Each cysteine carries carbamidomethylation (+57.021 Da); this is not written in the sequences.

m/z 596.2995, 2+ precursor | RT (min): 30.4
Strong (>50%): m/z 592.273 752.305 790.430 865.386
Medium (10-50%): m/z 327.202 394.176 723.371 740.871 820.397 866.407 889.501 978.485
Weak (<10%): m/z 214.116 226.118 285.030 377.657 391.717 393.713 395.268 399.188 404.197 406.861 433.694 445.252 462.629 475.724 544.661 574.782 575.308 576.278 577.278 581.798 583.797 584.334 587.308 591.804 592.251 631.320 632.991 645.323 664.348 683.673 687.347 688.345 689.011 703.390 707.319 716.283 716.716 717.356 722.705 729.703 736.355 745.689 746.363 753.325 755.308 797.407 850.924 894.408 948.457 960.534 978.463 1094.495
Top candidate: VNIICPTCSK (99%)
Modifications: only the fixed ones; Chemical formula: C49H86N14O16S2; Theoretical neutral mass: 1190.5788 Da; Error: +4.8 ppm; From protein: Uncharacterized protein (NEF87_004636, A0ABY6HYD1); Location: 8-17; Species: Candidatus Lokiarchaeum; Neutral mass: 1190.584 Da
Ion assignments: 394.176 (y3) | 592.273 (y5) | 752.305 (y6) | 865.386 (y7) | 978.485 (y8) | 214.116 (b2) | 327.202 (b3)

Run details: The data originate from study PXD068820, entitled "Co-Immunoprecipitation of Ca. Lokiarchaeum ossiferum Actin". The sample was sourced from Candidatus Lokiarchaeum ossiferum. Enzyme: trypsin. The spectra were recorded on timsTOF HT.